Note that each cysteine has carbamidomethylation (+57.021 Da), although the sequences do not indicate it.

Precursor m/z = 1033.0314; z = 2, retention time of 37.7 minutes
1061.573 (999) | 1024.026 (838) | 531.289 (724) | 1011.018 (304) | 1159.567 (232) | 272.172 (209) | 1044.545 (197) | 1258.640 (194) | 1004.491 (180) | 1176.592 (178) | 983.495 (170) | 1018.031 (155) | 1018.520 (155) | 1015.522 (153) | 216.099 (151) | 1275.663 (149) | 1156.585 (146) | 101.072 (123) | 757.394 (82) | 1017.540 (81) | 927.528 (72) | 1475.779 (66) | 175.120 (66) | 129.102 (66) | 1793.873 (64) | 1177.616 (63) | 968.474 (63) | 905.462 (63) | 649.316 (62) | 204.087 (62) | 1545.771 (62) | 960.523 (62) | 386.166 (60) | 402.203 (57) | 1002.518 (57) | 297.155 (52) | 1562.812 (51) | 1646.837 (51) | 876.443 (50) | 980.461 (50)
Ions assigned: 1061.57 = y10 | 1024.03 = precursor-H2O++ | 531.29 = y10++ | 1159.57 = y11-NH3 | 272.17 = y2 | 1044.55 = y10-NH3 | 1258.64 = y12-NH3 | 1004.49 = b10 | 1176.59 = y11 | 983.50 = y19++ | 216.10 = int SQ | 1275.66 = y12 | 101.07 = imm. Q | 757.39 = y7-NH3 | 1475.78 = y14 | 175.12 = y1 | 1793.87 = b18 | 1545.77 = y15-NH3 | 960.52 = y9 | 402.20 = b4 | 297.16 = b3-H2O | 1562.81 = y15 | 1646.84 = y16-NH3
Best hit: VSQSTSSLVDTSVSATSRPR (99%)
Modifications: none
Molecular formula: C83H145N27O34
Calculated monoisotopic mass: 2064.0447 Da
Precursor mass error: +1.7 ppm
Intensity explained: 75%
Source protein: Patatin-like phospholipase domain-containing protein 6 (PNPLA6, Q8IY17)
Location: 115-134
Organism: Homo sapiens
Measured neutral mass: 2064.048 Da

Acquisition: The sample was sourced from Homo sapiens. The sample: material: liver tissue; method: LC-MS/MS, Q Exactive HF. Proteins were proteolysed with trypsin. Ions fragmented via HCD.